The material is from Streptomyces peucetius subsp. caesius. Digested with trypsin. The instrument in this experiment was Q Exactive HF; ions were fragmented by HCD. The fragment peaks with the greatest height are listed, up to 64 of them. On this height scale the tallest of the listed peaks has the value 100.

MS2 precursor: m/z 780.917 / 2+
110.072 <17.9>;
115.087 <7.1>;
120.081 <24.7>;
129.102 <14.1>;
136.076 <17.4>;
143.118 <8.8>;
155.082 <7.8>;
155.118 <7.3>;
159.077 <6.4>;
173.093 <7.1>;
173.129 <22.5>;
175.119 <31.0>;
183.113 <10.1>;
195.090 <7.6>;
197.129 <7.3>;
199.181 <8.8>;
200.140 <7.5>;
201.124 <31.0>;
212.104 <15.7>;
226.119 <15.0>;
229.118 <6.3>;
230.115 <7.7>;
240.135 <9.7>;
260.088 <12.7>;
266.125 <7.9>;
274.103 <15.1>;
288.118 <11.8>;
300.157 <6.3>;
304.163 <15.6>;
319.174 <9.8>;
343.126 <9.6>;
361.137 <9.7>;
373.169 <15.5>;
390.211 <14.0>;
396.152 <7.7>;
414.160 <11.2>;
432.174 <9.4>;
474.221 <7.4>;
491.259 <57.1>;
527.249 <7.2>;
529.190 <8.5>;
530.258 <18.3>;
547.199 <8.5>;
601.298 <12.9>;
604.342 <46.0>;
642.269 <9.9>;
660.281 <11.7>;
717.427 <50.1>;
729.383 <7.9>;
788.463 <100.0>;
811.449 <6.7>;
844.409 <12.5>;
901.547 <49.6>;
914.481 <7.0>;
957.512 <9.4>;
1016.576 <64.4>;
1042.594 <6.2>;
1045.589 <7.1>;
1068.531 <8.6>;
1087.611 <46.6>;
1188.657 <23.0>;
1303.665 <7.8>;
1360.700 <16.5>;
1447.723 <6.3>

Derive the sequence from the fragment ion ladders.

The precursor at m/z 780.917, charge 2+, has a neutral mass of 1559.819 Da.

y ladder, starting at 19.018 for water plus a proton, read from the C-terminus:
y1 175.119: +156.101 = R
y3 319.174: +144.055 = a gap consistent with G + S
y4 390.211: +71.037 = A
y5 491.259: +101.048 = T
y6 604.342: +113.083 = L/I
y7 717.427: +113.085 = L/I
y8 788.463: +71.036 = A
y9 901.547: +113.084 = L/I
y10 1016.576: +115.029 = D
y11 1087.611: +71.035 = A
y12 1188.657: +101.046 = T
y14 1360.700: +172.043 = a gap consistent with D + G
y15 1447.723: +87.023 = S
From: last y ion; to: whole peptide (MH+); difference: 113.10 = L/I

b fragments, read from the N-terminus, starting with one proton (1.007):
b2 201.124: +200.117 = a gap consistent with L/I + S, or T + V
b4 373.169: +172.045 = a gap consistent with D + G
b5 474.221: +101.052 = T
b ion 660.281: +186.060 = a gap consistent with W, or A + D, or E + G
b ion 844.409: +184.128 = a gap consistent with A + L/I

Sequence with mass gaps: LS<172.045>TADLALLTA<144.055>R. L is written for L/I.

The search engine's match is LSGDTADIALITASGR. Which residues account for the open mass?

172.045 = GD (calculated 172.048)
144.055 = SG (calculated 144.053)
The whole peptide comes to 1559.816 Da, against 1559.819 measured.

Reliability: 99%
Interpreted peaks: 155.082 int. TA-H2O; 159.077 int. AS; 173.093 int. TA; 173.129 a2+; 175.119 y1+; 183.113 b2-H2O+; 201.124 b2+; 229.118 int. DI; 240.135 b3-H2O+; 260.088 int. SGD; 274.103 int. GDT; 288.118 int. DTA; 300.157 int. ADI; 319.174 y3+; 361.137 int. SGDT; 373.169 b4+; 390.211 y4+; 474.221 b5+; 491.259 y5+; 527.249 b6-H2O+; 604.342 y6+; 642.269 b7-H2O+; 660.281 b7+; 717.427 y7+; 788.463 y8+; 844.409 b9+; 901.547 y9+; 1016.576 y10+; 1087.611 y11+; 1188.657 y12+; 1360.700 y14+; 1447.723 y15+